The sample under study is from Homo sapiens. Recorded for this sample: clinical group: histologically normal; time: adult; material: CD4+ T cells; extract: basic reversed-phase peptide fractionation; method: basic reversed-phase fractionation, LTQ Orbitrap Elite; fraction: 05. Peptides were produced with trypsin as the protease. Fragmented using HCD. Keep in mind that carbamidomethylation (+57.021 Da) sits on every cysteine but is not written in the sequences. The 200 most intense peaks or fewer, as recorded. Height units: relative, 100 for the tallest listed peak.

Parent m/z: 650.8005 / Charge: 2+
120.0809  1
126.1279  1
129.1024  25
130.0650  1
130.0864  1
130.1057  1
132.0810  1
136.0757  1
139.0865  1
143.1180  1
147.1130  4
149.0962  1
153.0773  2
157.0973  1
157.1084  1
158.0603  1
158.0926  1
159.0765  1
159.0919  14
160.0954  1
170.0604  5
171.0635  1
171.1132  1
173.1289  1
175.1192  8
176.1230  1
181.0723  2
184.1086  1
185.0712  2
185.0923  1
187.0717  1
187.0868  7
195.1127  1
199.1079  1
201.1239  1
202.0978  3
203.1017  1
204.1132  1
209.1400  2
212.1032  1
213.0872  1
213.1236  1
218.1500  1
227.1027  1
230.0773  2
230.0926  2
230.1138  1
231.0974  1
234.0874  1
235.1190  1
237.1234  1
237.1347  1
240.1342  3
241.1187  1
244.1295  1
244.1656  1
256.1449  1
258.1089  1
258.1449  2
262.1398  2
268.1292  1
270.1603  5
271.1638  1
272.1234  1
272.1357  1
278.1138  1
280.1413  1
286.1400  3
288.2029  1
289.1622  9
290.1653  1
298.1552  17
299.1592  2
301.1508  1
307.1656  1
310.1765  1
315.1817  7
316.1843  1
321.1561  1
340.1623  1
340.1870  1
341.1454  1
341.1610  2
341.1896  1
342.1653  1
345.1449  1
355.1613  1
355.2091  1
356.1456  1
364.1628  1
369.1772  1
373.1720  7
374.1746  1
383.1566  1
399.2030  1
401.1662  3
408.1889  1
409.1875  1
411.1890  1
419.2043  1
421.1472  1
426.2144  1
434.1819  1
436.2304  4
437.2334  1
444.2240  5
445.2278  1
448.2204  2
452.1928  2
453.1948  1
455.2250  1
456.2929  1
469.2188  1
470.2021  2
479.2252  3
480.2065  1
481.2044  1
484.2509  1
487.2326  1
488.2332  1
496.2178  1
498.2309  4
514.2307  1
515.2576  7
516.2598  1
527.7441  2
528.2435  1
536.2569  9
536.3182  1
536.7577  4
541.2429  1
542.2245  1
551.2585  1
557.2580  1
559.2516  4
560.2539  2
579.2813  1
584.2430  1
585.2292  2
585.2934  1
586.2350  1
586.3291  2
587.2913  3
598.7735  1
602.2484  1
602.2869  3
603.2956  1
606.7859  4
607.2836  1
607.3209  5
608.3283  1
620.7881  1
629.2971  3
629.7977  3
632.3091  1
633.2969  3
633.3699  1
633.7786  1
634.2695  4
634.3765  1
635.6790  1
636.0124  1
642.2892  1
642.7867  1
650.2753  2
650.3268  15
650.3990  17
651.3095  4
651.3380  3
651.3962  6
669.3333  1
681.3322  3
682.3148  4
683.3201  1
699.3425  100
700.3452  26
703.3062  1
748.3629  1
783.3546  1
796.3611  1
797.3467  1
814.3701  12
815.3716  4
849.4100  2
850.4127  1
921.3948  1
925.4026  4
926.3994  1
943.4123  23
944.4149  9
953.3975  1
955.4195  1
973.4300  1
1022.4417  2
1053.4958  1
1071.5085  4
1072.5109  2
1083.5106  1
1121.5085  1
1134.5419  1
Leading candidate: [Carbamyl]-WKEDPSPENR
ID confidence: 99%
Protein: DNA-binding protein SATB1 (SATB1, Q01826) | Order not fixed by the main ion series: P7-E8
Labelled peaks: 157.0973 int. PS-CO, 157.1084 y1-H2O, 158.0926 y1-NH3, 159.0919 imm. W, 160.0954 imm. W+i, 175.1192 y1, 176.1230 y1+i, 185.0923 int. PS, 199.1079 int. PE-CO, 202.0978 a1, 203.1017 a1+i, 213.0872 int. DP, 227.1027 int. PE, 230.0926 b1, 231.0974 b1+i, 240.1342 int. KE-H2O, 258.1449 int. KE, 272.1357 y2-NH3, 289.1622 y2, 290.1653 y2+i, 341.1454 int. PEN, 341.1610 b2-NH3, 342.1653 b2-NH3+i, 355.1613 int. KED-H2O, 373.1720 int. KED, 374.1746 int. KED+i, 411.1890 int. PSPE, 469.2188 b3-H2O, 470.2021 b3-NH3, 487.2326 b3, 488.2332 b3+i, 498.2309 y4-NH3, 515.2576 y4, 516.2598 y4+i, 527.7441 y9-NH3^2, 528.2435 y9-NH3^2+i, 536.2569 y9^2, 536.7577 y9^2+i, 584.2430 b4-H2O, 585.2292 b4-NH3, 586.2350 b4-NH3+i, 602.2869 y5, 603.2956 y5+i, 642.2892 precursor-NH3^2, 642.7867 precursor-NH3^2+i, 681.3322 y6-H2O, 682.3148 y6-NH3, 683.3201 y6-NH3+i, 699.3425 y6, 700.3452 y6+i, 796.3611 y7-H2O, 797.3467 y7-NH3, 814.3701 y7, 815.3716 y7+i, 925.4026 y8-H2O, 926.3994 y8-H2O+i, 943.4123 y8, 944.4149 y8+i, 1053.4958 y9-H2O, 1071.5085 y9, 1072.5109 y9+i